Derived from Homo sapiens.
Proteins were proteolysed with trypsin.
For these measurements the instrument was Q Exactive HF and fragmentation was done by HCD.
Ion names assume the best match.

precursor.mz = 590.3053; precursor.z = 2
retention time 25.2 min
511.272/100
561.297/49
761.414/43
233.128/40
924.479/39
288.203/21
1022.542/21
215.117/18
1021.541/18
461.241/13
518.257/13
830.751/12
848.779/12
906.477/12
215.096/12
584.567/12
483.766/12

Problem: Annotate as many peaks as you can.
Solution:
m/z 288.203: y2
m/z 561.297: y5
m/z 761.414: y6
m/z 924.479: y7
m/z 1021.541: y8
m/z 511.272: y8++
m/z 906.477: y7-H2O
m/z 461.241: internal PYK(lac)
m/z 518.257: internal PYK(lac)G
m/z 1022.542: y8 M+1

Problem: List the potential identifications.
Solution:
1. SAPYK(lac)GSEIR | fairly confident

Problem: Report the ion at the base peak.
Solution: Ion: y8++. m/z: 511.272. Corresponds to the last 8 residues (PYKGSEIR), charge 2+.